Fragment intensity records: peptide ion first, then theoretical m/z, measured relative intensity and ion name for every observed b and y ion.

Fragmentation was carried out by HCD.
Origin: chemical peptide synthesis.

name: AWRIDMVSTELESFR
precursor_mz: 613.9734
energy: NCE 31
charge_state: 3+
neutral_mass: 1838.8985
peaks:
* 175.119  15 "y1"
* 258.124  2 "b2"
* 321.672  3 "b5^2"
* 322.187  7 "y2"
* 326.177  4 "y5^2"
* 387.192  9 "b6^2"
* 390.698  1 "y6^2"
* 409.219  41 "y3"
* 414.225  8 "b3"
* 436.726  4 "b7^2"
* 441.222  3 "y7^2"
* 480.242  6 "b8^2"
* 484.738  1 "y8^2"
* 527.309  3 "b4"
* 530.766  1 "b9^2"
* 538.262  78 "y4"
* 595.287  1 "b10^2"
* 642.336  42 "b5"
* 651.346  100 "y5"
* 773.376  90 "b6"
* 780.389  50 "y6"
* 791.898  2 "y13^2"
* 872.445  49 "b7"
* 881.436  29 "y7"
* 959.477  17 "b8"
* 968.468  50 "y8"
* 1060.524  7 "b9"
* 1067.537  2 "y9"
* 1189.567  18 "b10"
* 1302.651  2 "b11"

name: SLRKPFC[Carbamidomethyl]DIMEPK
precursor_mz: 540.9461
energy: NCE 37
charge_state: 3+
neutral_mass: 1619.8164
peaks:
* 147.113  42 "y1"
* 187.108  4 "y3^2"
* 201.123  17 "b2"
* 244.166  100 "y2"
* 357.224  13 "b3"
* 365.224  6 "b6^2"
* 373.208  5 "y3"
* 445.239  9 "b7^2"
* 485.319  17 "b4"
* 502.753  65 "b8^2"
* 504.249  8 "y4"
* 559.295  21 "b9^2"
* 617.333  10 "y5"
* 624.815  8 "b10^2"
* 689.336  11 "b11^2"
* 729.441  9 "b6"
* 732.360  7 "y6"
* 892.390  6 "y7"
* 1004.498  25 "b8"
* 1039.459  4 "y8"

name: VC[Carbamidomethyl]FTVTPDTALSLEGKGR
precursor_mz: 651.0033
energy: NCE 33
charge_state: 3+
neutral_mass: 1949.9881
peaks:
* 175.119  3 "y1"
* 232.140  8 "y2"
* 260.106  60 "b2"
* 360.235  3 "y3"
* 373.711  3 "y7^2"
* 407.175  6 "b3"
* 417.257  25 "y4"
* 430.253  4 "y8^2"
* 465.772  1 "y9^2"
* 508.222  5 "b4"
* 516.296  10 "y10^2"
* 546.299  16 "y5"
* 573.809  6 "y11^2"
* 607.291  1 "b5"
* 622.336  100 "y12^2"
* 659.383  17 "y6"
* 672.859  53 "y13^2"
* 708.339  1 "b6"
* 722.394  9 "y14^2"
* 746.416  55 "y7"
* 772.918  9 "y15^2"
* 846.452  7 "y16^2"
* 859.500  36 "y8"
* 926.467  1 "y17^2"
* 930.537  19 "y9"
* 1031.584  21 "y10"
* 1146.611  13 "y11"
* 1243.664  83 "y12"
* 1344.712  12 "y13"
* 1443.780  3 "y14"

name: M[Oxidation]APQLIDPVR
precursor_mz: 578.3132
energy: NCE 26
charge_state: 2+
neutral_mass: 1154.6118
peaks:
* 175.119  1 "y1"
* 219.080  20 "b2"
* 274.187  1 "y2"
* 316.133  1 "b3"
* 371.240  17 "y3"
* 420.751  1 "y7^2"
* 444.191  3 "b4"
* 469.277  100 "y8^2"
* 486.267  11 "y4"
* 504.795  2 "y9^2"
* 557.275  4 "b5"
* 599.351  11 "y5"
* 670.359  4 "b6"
* 712.435  11 "y6"
* 785.386  2 "b7"
* 840.494  3 "y7"
* 937.547  46 "y8"
* 981.507  1 "b9"
* 1008.584  2 "y9"

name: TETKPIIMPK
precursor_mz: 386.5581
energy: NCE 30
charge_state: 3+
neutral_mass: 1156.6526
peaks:
* 147.113  30 "y1"
* 231.098  18 "b2"
* 244.166  100 "y2"
* 301.191  1 "y5^2"
* 332.145  1 "b3"
* 335.692  1 "b6^2"
* 349.717  15 "y6^2"
* 375.206  32 "y3"
* 413.765  5 "y7^2"
* 464.288  1 "y8^2"
* 488.290  19 "y4"
* 557.293  1 "b5"
* 601.374  7 "y5"
* 670.377  6 "b6"
* 698.427  72 "y6"
* 783.461  1 "b7"
* 826.522  1 "y7"

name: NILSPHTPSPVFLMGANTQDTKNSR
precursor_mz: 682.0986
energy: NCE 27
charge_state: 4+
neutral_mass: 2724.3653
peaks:
* 175.119  2 "y1"
* 228.134  47 "b2"
* 262.151  2 "y2"
* 341.218  11 "b3"
* 376.194  4 "y3"
* 424.715  1 "y7^2"
* 428.250  3 "b4"
* 441.542  3 "y12^3"
* 474.251  3 "b9^2"
* 475.239  3 "y8^2"
* 479.237  1 "y13^3"
* 504.289  2 "y4"
* 522.777  4 "b10^2"
* 528.260  3 "y14^3"
* 532.260  11 "y9^2"
* 567.779  11 "y10^2"
* 572.311  7 "b11^2"
* 593.633  8 "y16^3"
* 596.289  100 "y11^2"
* 605.337  8 "y5"
* 645.846  13 "b12^2"
* 654.995  3 "y18^3"
* 661.810  97 "y12^2"
* 718.352  43 "y13^2"
* 720.363  11 "y6"
* 734.364  13 "y20^3"
* 763.410  6 "b7"
* 766.715  32 "y21^3"
* 791.886  55 "y14^2"
* 795.725  12 "y22^3"
* 822.081  6 "b23^3"
* 833.420  64 "y23^3"
* 841.420  6 "y15^2"
* 848.422  6 "y7"
* 860.462  1 "b8"
* 871.115  2 "y24^3"
* 889.946  7 "y16^2"
* 933.462  2 "y17^2"
* 947.495  9 "b9"
* 949.470  8 "y8"
* 981.989  37 "y18^2"
* 1032.513  12 "y19^2"
* 1063.513  10 "y9"
* 1101.042  2 "y20^2"
* 1134.550  2 "y10"
* 1143.616  13 "b11"
* 1191.571  7 "y11"
* 1290.684  5 "b12"
* 1322.612  4 "y12"
* 1435.696  1 "y13"

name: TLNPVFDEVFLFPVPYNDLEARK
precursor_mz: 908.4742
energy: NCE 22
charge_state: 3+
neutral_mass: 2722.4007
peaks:
* 147.113  1 "y1"
* 215.139  59 "b2"
* 329.182  50 "b3"
* 374.251  2 "y3"
* 426.235  2 "b4"
* 525.303  7 "b5"
* 553.285  18 "y9^2"
* 602.820  1 "y10^2"
* 616.378  1 "y5"
* 651.346  19 "y11^2"
* 672.372  4 "b6"
* 724.880  14 "y12^2"
* 781.422  6 "y13^2"
* 787.398  1 "b7"
* 854.956  12 "y14^2"
* 904.491  6 "y15^2"
* 916.441  1 "b8"
* 969.012  6 "y16^2"
* 1015.509  3 "b9"
* 1026.526  14 "y17^2"
* 1100.060  21 "y18^2"
* 1105.564  11 "y9"
* 1149.594  5 "y19^2"
* 1162.578  3 "b10"
* 1198.120  100 "y20^2"
* 1204.632  1 "y10"
* 1255.142  44 "y21^2"
* 1275.662  3 "b11"
* 1301.685  13 "y11"
* 1422.730  2 "b12"
* 1448.753  3 "y12"
* 1561.837  1 "y13"